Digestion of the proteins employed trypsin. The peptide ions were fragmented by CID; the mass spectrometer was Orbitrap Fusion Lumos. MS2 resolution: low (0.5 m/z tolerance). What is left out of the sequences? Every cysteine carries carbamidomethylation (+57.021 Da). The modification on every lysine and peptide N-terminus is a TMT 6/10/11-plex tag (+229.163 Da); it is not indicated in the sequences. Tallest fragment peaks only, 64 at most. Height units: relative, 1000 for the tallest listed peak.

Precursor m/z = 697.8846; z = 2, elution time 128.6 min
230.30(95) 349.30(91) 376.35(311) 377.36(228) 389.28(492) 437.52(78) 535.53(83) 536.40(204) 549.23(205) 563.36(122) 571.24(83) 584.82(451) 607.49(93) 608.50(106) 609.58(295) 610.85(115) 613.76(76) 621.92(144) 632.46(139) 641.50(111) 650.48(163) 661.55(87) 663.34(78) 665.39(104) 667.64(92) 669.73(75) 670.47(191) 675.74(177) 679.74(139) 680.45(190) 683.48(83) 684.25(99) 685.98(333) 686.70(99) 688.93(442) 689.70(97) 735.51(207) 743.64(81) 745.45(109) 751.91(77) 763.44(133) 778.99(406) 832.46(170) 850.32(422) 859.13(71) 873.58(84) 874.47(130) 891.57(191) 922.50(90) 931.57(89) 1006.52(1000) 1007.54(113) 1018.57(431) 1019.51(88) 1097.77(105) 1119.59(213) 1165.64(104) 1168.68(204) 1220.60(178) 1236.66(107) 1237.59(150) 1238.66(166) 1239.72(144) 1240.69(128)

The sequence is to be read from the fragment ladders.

The precursor is at m/z 697.8846, its charge is 2+, and its neutral mass is 1393.755 Da.

y ladder (C-terminus first), start = water + proton (19.018):
y? 389.28: +370.26 = residues left unassigned
y? 745.45: +356.17 = residues left unassigned
y? 832.46: +87.01 = S
y? 1018.57: +186.11 = W
The gap from the last y ion to the whole peptide (MH+) is 376.19, which corresponds to F with the terminal +229.16

b series, N-terminal end first, starting from the mass of a proton (1.007):
b2 563.36: +562.35 = possibly F + W, or M(+15.99) + W, after taking off the terminal +229.16
b3 650.48: +87.12 = S
b4 763.44: +112.96 = L/I
b5 891.57: +128.13 = Q
b6 1006.52: +114.95 = D
b7 1119.59: +113.07 = L/I
b8 1220.60: +101.01 = T
From the last b ion to the whole peptide (MH+ - H2O): 156.15 = R

Matched peptide: FWSLQDLTR. Calculated mass: 1393.756 Da. Telling L from I takes more than these masses.

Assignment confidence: 0.99
Peak assignments: 349.30 a1, 389.28 y3, 563.36 b2, 632.46 y5 or b3-H2O, 650.48 b3, 688.93 p-H2O 2+, 735.51 a4, 745.45 y6, 763.44 b4, 832.46 y7, 873.58 b5-H2O, 874.47 b5-NH3, 891.57 b5, 1006.52 b6, 1007.54 b6 M+1, 1018.57 y8, 1019.51 y8 M+1, 1119.59 b7, 1220.60 b8